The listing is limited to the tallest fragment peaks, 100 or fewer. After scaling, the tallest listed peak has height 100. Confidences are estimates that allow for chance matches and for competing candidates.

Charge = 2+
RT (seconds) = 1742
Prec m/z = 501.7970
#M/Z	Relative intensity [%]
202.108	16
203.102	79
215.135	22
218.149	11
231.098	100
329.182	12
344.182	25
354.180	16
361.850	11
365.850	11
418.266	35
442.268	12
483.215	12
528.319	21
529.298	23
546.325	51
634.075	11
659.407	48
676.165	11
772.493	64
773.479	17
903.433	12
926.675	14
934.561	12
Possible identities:
1) TELIQK(lac)AK: 75%
Neutral mass: 1001.579 Da
Labelled peaks:
  203.102 a2
  218.149 y2
  231.098 b2
  329.182 internal QK(lac)
  344.182 b3
  418.266 y3
  442.268 y7-H2O++
  529.298 y4-NH3
  546.325 y4
  659.407 y5
  772.493 y6

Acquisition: The sample was sourced from Homo sapiens. Sample conditions: strain: HepG2; material: cells; health: hepatoblastoma; genotype: SIRT1 knockout; extract: lysine lactylation peptide enrichment (pan anti-Kla). The peptides result from digestion with trypsin. Mass spectrometer: Q Exactive HF. Fragmentation method: HCD.